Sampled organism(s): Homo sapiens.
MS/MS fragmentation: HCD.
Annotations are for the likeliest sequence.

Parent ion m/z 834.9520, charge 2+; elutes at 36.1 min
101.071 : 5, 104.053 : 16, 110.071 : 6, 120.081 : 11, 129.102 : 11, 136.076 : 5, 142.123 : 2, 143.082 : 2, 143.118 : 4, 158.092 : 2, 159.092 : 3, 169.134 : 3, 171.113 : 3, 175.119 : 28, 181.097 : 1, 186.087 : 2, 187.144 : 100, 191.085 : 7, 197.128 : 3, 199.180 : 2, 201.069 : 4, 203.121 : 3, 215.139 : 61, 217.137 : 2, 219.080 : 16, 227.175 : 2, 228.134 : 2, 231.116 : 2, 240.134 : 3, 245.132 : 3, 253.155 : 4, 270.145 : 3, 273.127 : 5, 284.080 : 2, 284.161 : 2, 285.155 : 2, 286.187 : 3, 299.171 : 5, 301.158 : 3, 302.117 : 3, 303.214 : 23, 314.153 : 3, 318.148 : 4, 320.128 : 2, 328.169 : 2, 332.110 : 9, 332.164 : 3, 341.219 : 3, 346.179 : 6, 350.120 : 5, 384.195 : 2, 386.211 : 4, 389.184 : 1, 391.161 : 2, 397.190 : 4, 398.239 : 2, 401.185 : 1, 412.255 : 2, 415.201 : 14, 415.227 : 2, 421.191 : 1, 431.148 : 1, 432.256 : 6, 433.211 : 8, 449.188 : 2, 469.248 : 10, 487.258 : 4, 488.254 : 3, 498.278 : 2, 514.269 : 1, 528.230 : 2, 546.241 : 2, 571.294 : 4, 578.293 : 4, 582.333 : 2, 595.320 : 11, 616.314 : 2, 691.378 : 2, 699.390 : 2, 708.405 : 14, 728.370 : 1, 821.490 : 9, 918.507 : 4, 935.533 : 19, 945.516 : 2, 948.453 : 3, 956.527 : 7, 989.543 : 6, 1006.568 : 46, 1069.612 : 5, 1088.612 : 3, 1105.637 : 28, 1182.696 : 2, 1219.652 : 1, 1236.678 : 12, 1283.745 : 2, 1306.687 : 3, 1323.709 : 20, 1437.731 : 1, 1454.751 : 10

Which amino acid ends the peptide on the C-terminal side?
The residue is arginine (R).

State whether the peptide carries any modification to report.
None.

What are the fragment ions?
175.119 y1
303.214 y2
432.256 y3
595.320 y4
708.405 y5
821.490 y6
935.533 y7
1006.568 y8
1105.637 y9
1236.678 y10
1323.709 y11
1454.751 y12
215.139 b2
346.179 b3
433.211 b4
158.092 y1-NH3
286.187 y2-NH3
415.227 y3-NH3
578.293 y4-NH3
691.378 y5-NH3
918.507 y7-NH3
989.543 y8-NH3
1088.612 y9-NH3
1219.652 y10-NH3
1306.687 y11-NH3
1437.731 y12-NH3
197.128 b2-H2O
328.169 b3-H2O
415.201 b4-H2O
546.241 b5-H2O
187.144 a2
143.118 VA-CO internal
171.113 VA internal
186.087 AN internal
191.085 MS-CO internal
199.180 LL-CO internal
201.069 MS-H2O internal
203.121 MV-CO internal
217.137 LM-CO internal
219.080 MS internal
227.175 LL internal
228.134 NL internal
231.116 MV internal
245.132 LM internal
285.155 VAN internal
299.171 ANL internal
314.153 LMS-H2O internal
318.148 SMV internal
332.110 MSM-H2O internal
332.164 LMS internal
341.219 NLL internal
350.120 MSM internal
389.184 SMVA internal
398.239 VANL internal
412.255 ANLL internal
449.188 MSMV internal
104.053 immonium M
136.076 immonium Y

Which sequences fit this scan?
TLMSMVANLLYEKR (near certain)

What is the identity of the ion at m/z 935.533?
m/z 935.533 is identified as y7, representing the last 7 residues (NLLYEKR), charge 1+.

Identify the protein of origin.
Proteasome subunit beta type-3 (PSMB3, P49720), residues 86 to 99.

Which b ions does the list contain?
b2, b3 and b4.

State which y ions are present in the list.
y1, y2, y3, y4, y5, y6, y7, y8, y9, y10, y11 and y12.